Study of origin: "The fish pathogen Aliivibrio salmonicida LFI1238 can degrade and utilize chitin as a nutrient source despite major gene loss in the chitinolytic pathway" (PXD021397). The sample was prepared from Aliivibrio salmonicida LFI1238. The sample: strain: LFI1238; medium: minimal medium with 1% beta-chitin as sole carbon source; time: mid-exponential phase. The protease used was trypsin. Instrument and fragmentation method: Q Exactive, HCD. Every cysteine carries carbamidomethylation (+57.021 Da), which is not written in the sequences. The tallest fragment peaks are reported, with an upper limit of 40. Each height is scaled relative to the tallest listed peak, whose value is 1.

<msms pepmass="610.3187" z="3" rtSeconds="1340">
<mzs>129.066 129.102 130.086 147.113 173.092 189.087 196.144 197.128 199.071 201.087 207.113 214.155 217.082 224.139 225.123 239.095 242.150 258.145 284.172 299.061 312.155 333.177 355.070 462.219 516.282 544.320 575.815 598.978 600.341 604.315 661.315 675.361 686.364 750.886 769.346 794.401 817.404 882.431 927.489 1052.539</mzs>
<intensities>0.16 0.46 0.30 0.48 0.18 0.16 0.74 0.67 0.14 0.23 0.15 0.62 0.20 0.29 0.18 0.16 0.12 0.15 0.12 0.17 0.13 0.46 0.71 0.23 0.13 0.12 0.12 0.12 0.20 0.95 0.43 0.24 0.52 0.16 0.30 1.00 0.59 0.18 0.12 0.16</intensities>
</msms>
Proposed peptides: {"QLSEGDRIIGVAQEGEK": 0.99}
Elemental formula: C76H129N23O29
Calculated monoisotopic mass: 1827.9327 Da
Precursor mass error: +0.9 ppm
Bonds covered: 9 of 16
From protein: Tail-specific protease (prc, B6ELC6)
Location: 280-296
Taxon: Aliivibrio salmonicida
Identified fragments: y1-H2O+ = 129.102, y1-NH3+ = 130.086, y1+ = 147.113, internal SE-CO = 189.087, internal SE-H2O = 199.071, a2+ = 214.155, internal SE = 217.082, b2-H2O+ = 224.139, b2-NH3+ = 225.123, b2+ = 242.150, y2-H2O+ = 258.145, b3-NH3+ = 312.155, y3+ = 333.177, y4+ = 462.219, b11-H2O++ = 575.815, y11++ = 600.341, p-H2O+++ = 604.315, y6+ = 661.315, b13-H2O++ = 675.361, y13++ = 686.364, y14++ = 750.886, b7-NH3+ = 769.346, y15++ = 794.401, y8+ = 817.404, b8-NH3+ = 882.431, b10-NH3+ = 1052.539